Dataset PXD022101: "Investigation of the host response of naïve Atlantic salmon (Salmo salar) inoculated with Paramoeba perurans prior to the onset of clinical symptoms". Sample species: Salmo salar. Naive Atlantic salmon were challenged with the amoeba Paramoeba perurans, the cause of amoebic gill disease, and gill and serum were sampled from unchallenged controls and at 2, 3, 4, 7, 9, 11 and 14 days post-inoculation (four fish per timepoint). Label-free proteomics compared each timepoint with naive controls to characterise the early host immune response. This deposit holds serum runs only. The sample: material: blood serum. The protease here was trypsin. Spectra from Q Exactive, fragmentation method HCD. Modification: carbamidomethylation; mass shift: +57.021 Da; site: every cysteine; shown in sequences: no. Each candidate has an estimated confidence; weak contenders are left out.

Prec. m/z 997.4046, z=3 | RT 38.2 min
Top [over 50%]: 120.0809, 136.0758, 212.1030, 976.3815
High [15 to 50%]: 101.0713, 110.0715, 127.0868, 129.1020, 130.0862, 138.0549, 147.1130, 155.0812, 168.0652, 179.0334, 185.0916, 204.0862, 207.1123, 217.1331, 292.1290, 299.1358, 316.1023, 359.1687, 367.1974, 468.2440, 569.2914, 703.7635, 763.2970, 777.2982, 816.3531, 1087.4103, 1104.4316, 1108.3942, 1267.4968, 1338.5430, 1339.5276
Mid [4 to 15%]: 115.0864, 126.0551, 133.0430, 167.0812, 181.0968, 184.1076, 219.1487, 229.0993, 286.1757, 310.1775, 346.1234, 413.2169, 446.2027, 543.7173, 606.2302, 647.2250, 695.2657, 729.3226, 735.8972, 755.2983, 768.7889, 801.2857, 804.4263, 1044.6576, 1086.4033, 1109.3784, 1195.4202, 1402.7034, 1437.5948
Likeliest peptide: GPFSCDHFCSPNFVAYQCSCTTGYK (confidence 0.99)
Chemical formula: C129H180N34O41S4
Error: -0.3 ppm
Backbone bonds with an ion: 16 of 24
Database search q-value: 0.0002
Observed mass: 2989.192 Da
Stretches of unproven order: G1-P2, F3-C9, P11-N12
Labelled peaks:
- y1, 147.1130
- y2, 310.1775
- y3, 367.1974
- y4, 468.2440
- y5, 569.2914
- y6, 729.3226
- y7, 816.3531
- y8, 976.3815
- y9, 1104.4316
- y10, 1267.4968
- y11, 1338.5430
- y12, 1437.5948
- b2, 155.0812
- b9, 1108.3942
- b10, 1195.4202
- b12²⁺, 703.7635
- b13²⁺, 777.2982
- y1-H2O, 129.1020
- y1-NH3, 130.0862
- y9-NH3, 1087.4103
- y9-H2O²⁺, 543.7173
- b13-NH3²⁺, 768.7889
- a2, 127.0868
- internal SP-H2O, 167.0812
- internal PN-CO, 184.1076
- internal SP, 185.0916
- internal PN, 212.1030
- internal YQ, 292.1290
- internal SPN, 299.1358
- internal PNF, 359.1687
- internal SPNF, 446.2027
- immonium Q, 101.0713
- immonium H, 110.0715
- immonium F, 120.0809
- immonium C(cam), 133.0430
- immonium Y, 136.0758